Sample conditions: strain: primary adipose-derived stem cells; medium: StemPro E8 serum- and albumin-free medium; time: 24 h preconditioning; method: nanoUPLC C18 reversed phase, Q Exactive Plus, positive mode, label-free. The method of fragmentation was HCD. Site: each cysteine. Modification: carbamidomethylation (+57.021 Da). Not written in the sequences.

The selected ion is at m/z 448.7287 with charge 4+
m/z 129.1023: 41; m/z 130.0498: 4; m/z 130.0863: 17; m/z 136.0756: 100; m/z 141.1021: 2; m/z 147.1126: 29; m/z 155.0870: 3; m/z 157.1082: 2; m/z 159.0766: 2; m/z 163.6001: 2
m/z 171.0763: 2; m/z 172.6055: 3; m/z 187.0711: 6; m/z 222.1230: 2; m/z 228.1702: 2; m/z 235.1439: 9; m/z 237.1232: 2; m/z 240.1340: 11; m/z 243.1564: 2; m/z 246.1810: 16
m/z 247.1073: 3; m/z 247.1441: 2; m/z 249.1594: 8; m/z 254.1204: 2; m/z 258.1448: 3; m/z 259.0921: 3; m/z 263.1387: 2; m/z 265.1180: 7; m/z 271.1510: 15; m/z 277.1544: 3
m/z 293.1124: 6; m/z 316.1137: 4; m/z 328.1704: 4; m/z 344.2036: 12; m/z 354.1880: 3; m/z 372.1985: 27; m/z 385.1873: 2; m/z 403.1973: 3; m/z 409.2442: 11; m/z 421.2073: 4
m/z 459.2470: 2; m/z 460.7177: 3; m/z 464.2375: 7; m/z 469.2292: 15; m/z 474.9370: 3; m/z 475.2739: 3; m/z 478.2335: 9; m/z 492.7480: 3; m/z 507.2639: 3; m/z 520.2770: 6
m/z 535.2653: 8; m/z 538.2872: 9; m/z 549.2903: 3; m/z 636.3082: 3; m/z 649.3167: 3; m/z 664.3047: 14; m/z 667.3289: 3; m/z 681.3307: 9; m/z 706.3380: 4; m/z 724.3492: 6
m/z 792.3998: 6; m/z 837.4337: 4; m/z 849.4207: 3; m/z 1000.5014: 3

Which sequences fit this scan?
RNTYEKYLGEEYVK
Assignment confidence: confident, 99%
Other possibilities: none in contention

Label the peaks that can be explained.
m/z 147.1126: y1
m/z 246.1810: y2
m/z 409.2442: y3
m/z 538.2872: y4
m/z 667.3289: y5
m/z 724.3492: y6
m/z 837.4337: y7
m/z 1000.5014: y8
m/z 271.1510: b2
m/z 372.1985: b3
m/z 535.2653: b4
m/z 664.3047: b5
m/z 792.3998: b6
m/z 478.2335: b7^2+
m/z 129.1023: y1-18
m/z 130.0863: y1-17
m/z 228.1702: y2-18
m/z 520.2770: y4-18
m/z 649.3167: y5-18
m/z 706.3380: y6-18
m/z 354.1880: b3-18
m/z 469.2292: b7-18^2+
m/z 243.1564: a2
m/z 344.2036: a3
m/z 507.2639: a4
m/z 636.3082: a5
m/z 159.0766: internal GE-28
m/z 187.0711: internal GE
m/z 235.1439: internal YV-28
m/z 237.1232: internal TY-28
m/z 240.1340: internal EK-18
m/z 247.1073: internal TY-18
m/z 249.1594: internal YL-28
m/z 258.1448: internal EK
m/z 259.0921: internal EE
m/z 263.1387: internal YV
m/z 265.1180: internal TY
m/z 277.1544: internal YL
m/z 293.1124: internal YE
m/z 316.1137: internal GEE
m/z 403.1973: internal YEK-18
m/z 421.2073: internal YEK
m/z 136.0756: immonium Y